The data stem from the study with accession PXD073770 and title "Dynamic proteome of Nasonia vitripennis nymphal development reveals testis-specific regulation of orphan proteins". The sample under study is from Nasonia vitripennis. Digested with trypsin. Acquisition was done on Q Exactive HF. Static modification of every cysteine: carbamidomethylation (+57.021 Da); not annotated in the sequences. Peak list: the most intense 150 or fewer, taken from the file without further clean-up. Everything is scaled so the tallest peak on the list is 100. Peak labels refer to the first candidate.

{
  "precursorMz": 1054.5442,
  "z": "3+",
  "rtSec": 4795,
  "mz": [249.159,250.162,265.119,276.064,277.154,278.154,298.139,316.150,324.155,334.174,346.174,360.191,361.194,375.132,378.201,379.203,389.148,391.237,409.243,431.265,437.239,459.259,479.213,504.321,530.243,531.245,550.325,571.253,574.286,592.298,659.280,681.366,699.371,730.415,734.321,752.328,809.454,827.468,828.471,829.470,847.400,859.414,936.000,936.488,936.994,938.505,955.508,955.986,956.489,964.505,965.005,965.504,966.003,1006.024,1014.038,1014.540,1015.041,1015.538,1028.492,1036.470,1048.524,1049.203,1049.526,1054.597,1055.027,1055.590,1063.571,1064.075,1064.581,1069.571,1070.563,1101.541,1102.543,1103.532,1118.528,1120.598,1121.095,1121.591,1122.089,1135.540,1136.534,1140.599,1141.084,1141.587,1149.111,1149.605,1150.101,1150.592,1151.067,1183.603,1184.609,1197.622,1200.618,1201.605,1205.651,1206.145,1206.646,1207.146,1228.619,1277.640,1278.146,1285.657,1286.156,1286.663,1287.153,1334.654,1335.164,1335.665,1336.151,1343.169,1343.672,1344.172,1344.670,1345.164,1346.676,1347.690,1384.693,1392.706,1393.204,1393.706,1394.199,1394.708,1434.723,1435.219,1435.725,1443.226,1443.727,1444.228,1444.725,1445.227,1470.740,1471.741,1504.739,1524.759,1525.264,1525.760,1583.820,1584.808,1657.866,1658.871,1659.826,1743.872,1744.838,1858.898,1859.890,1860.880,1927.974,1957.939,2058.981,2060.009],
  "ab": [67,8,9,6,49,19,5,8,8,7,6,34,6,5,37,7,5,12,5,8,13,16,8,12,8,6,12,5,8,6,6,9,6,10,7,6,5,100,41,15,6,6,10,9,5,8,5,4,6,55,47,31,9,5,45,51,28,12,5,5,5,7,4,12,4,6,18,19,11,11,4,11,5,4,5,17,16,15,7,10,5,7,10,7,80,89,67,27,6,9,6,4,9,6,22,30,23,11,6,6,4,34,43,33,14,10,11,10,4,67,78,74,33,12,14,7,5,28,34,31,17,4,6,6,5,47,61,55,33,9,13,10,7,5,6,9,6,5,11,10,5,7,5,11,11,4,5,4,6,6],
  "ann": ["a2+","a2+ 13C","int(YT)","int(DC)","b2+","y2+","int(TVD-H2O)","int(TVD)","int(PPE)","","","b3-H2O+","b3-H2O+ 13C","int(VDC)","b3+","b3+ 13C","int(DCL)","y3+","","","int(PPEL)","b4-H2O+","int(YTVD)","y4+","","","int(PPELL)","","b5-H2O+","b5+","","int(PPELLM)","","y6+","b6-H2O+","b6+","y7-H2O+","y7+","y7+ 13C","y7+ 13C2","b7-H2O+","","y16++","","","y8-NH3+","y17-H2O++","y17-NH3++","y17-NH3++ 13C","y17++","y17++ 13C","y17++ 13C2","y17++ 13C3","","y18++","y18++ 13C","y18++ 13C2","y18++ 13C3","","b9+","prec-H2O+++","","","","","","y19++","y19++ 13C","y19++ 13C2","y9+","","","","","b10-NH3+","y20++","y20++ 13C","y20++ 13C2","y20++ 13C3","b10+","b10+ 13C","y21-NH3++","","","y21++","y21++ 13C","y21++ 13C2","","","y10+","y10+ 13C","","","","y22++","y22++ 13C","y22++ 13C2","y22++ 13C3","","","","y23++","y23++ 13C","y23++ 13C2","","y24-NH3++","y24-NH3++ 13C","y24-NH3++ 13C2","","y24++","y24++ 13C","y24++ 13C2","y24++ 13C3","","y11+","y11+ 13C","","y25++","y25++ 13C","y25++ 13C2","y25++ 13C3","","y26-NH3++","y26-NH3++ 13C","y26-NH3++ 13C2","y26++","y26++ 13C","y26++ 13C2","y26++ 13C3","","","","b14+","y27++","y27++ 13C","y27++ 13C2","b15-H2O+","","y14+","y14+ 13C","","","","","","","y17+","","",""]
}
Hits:
#1 IYTVDCLGNVVGGRPTIYNNQPPELLMK, 0.99
Elemental formula: C140H225N37O42S2 | Precursor mass error: +1.8 ppm | Share of listed intensity explained: 85% | Bond coverage: 21 of 27 | Protein match: Bleomycin hydrolase (100117484, A0A7M7H9Q7) | Species: Nasonia vitripennis | Neutral mass: 3160.611 Da